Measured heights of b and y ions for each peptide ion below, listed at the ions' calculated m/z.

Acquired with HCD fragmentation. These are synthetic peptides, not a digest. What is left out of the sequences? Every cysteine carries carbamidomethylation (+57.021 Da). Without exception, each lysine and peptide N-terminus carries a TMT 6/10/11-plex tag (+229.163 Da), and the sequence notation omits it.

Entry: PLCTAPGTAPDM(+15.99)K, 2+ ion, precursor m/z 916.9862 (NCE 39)
327.223 9 b1
376.276 47 y1
440.307 69 b2
523.311 24 y2
600.338 69 b3
701.385 85 b4
735.391 15 y4
772.422 100 b5
806.428 3 y5
869.475 4 b6
926.497 9 b7
1027.544 21 b8
1061.550 9 y8
1098.582 21 b9
1310.661 12 b11

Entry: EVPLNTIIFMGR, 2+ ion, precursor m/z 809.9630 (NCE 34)
175.119 16 y1
232.140 4 y2
359.213 99 b1
363.181 4 y3
458.281 91 b2
510.249 10 y4
555.334 11 b3
623.333 6 y5
668.418 7 b4
782.461 7 b5
883.509 13 b6
951.508 8 y8
996.593 13 b7
1064.592 5 y9
1109.677 7 b8
1161.645 100 y10
1256.745 6 b9
1260.713 20 y11

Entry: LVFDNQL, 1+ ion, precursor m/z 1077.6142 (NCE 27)
343.254 36 b1
442.323 65 b2
589.391 34 b3
636.299 6 y5
704.418 100 b4
735.367 4 y6
818.461 27 b5
946.520 45 b6